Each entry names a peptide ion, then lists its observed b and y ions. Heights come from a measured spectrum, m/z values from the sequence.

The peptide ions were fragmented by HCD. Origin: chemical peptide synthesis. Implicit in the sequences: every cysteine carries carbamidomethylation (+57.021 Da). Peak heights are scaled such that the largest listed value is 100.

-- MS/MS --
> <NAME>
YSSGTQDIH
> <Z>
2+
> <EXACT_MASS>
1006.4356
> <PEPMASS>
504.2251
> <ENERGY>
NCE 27
156.077=21 y1+ | 251.103=40 b2+ | 269.161=23 y2+ | 307.151=2 y5++ | 379.177=3 y7++ | 384.188=7 y3+ | 422.693=2 y8++ | 512.246=8 y4+ | 613.294=10 y5+ | 670.315=23 y6+
757.348=100 y7+ | 844.380=54 y8+

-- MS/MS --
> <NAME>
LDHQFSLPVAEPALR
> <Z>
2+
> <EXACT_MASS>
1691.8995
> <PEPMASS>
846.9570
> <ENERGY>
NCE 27
175.119=5 y1+ | 288.203=1 y2+ | 359.240=1 y3+ | 366.177=23 b3+ | 456.293=29 y4+ | 494.236=33 b4+ | 585.336=6 y5+ | 641.304=24 b5+ | 656.373=8 y6+ | 664.372=1 y12++
728.336=12 b6+ | 732.902=36 y13++ | 755.441=3 y7+ | 790.415=5 y14++ | 841.420=29 b7+ | 852.494=100 y8+ | 938.473=1 b8+ | 965.578=14 y9+ | 1037.542=3 b9+ | 1052.610=38 y10+
1108.579=2 b10+ | 1199.678=38 y11+ | 1237.621=7 b11+ | 1327.737=15 y12+ | 1518.795=1 b14+

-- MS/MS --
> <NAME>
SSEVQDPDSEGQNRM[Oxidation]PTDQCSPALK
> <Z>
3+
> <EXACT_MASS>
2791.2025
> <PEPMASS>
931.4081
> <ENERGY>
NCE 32
147.113=8 y1+ | 175.071=23 b2+ | 260.197=13 y2+ | 304.114=94 b3+ | 331.234=2 y3+ | 403.182=38 b4+ | 428.287=51 y4+ | 515.319=15 y5+ | 531.241=6 b5+ | 646.268=10 b6+
675.349=7 y6+ | 710.340=4 y12++ | 767.361=4 y13++ | 803.408=27 y7+ | 859.901=17 y15++ | 918.435=6 y8+ | 924.422=7 y16++ | 967.938=25 y17++ | 1019.483=4 y9+ | 1025.452=15 y18++
1073.978=100 y19++ | 1116.535=16 y10+ | 1131.492=30 y20++ | 1195.521=16 y21++ | 1245.055=5 y22++

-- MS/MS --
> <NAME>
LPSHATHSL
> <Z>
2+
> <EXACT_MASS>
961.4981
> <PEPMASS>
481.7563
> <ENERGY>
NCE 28
110.071=3 imm. H | 132.102=2 y1+ | 211.144=8 b2+ | 219.134=13 y2+ | 298.176=2 b3+ | 333.172=7 y6++ | 356.193=5 y3+ | 372.693=12 b7++ | 376.688=10 y7++ | 416.209=38 b8++
425.214=100 y8++ | 435.235=2 b4+ | 457.241=4 y4+ | 506.272=2 b5+ | 528.278=8 y5+ | 607.320=3 b6+ | 665.337=9 y6+ | 744.379=6 b7+ | 752.369=23 y7+ | 831.411=2 b8+
849.421=17 y8+

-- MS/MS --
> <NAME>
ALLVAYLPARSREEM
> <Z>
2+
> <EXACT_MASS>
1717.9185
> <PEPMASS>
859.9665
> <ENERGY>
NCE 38
185.128=94 b2+ | 298.213=100 b3+ | 397.281=28 b4+ | 468.318=17 b5+ | 488.237=12 y8++ | 544.779=11 y9++ | 564.245=2 y4+ | 626.311=6 y10++ | 631.381=8 b6+ | 651.277=9 y5+
656.398=8 b12++ | 661.830=8 y11++ | 711.364=8 y12++ | 720.920=6 b13++ | 767.906=18 y13++ | 785.441=13 b14++ | 824.448=7 y14++ | 975.468=25 y8+ | 1088.552=8 y9+ | 1251.615=10 y10+
1322.652=14 y11+ | 1421.721=8 y12+

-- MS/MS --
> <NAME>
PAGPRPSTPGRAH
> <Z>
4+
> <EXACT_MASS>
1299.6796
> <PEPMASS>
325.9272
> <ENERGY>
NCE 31
156.077=27 y1+ | 169.097=7 b2+ | 226.119=4 b3+ | 227.114=6 y2+ | 240.140=10 b5++ | 269.148=52 y5++ | 274.812=1 y8+++ | 319.672=1 y6++ | 323.171=2 b4+ | 332.182=3 b7++
358.865=1 b11+++ | 359.197=3 y10+++ | 378.204=2 y11+++ | 382.706=1 b8++ | 383.215=6 y3+ | 401.883=2 y12+++ | 411.714=3 y8++ | 440.236=39 y4+ | 479.272=1 b5+ | 489.765=6 y9++
537.289=100 y5+ | 538.291=51 y10++ | 566.802=36 y11++ | 638.337=3 y6+ | 725.369=3 y7+ | 822.422=6 y8+

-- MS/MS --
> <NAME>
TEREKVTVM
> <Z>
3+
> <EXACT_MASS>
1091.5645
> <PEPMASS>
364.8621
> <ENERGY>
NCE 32
150.058=100 y1+ | 231.098=8 b2+ | 372.206=12 b6++ | 387.199=12 b3+ | 422.730=7 b7++ | 472.264=10 b8++ | 516.241=13 b4+ | 644.336=46 b5+ | 743.405=29 b6+ | 844.452=6 b7+

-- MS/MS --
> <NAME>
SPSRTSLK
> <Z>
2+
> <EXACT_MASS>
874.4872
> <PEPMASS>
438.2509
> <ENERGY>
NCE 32
147.113=89 y1+ | 185.092=22 b2+ | 260.197=16 y2+ | 265.140=2 b5++ | 308.656=12 b6++ | 394.735=100 y7++ | 428.225=3 b4+ | 529.273=10 b5+ | 604.378=5 y5+ | 616.305=63 b6+
691.410=51 y6+ | 729.389=83 b7+ | 788.462=15 y7+

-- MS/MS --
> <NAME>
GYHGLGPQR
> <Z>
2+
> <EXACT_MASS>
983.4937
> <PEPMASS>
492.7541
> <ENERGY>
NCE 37
175.119=20 y1+ | 303.178=1 y2+ | 341.669=1 b7++ | 358.151=13 b3+ | 382.712=45 y7++ | 400.230=7 y3+ | 415.172=8 b4+ | 457.252=27 y4+ | 464.243=1 y8++ | 528.257=2 b5+
570.336=21 y5+ | 585.278=2 b6+ | 627.357=100 y6+ | 764.416=12 y7+

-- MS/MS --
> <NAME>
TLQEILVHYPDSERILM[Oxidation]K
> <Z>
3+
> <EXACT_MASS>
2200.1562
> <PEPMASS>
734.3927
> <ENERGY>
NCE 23
147.113=7 y1+ | 215.139=36 b2+ | 294.148=2 y2+ | 343.198=10 b3+ | 446.750=17 y7++ | 467.771=2 b8++ | 472.240=20 b4+ | 552.790=10 y9++ | 585.324=13 b5+ | 634.321=13 y10++
698.408=9 b6+ | 702.851=44 y11++ | 752.385=39 y12++ | 797.477=5 b7+ | 808.927=66 y13++ | 865.469=40 y14++ | 897.973=5 b15++ | 929.990=77 y15++ | 934.536=4 b8+ | 954.515=4 b16++
994.019=100 y16++ | 1028.033=4 b17++ | 1104.572=10 y9+ | 1267.635=4 y10+ | 1309.679=2 b11+

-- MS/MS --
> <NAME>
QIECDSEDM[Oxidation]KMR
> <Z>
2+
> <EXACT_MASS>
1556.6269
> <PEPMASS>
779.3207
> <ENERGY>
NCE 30
242.150=26 b2+ | 371.193=26 b3+ | 581.290=31 y4+ | 658.749=46 y10++ | 912.391=23 y7+ | 1027.418=34 y8+ | 1187.449=47 y9+ | 1252.482=42 b10+ | 1316.492=100 y10+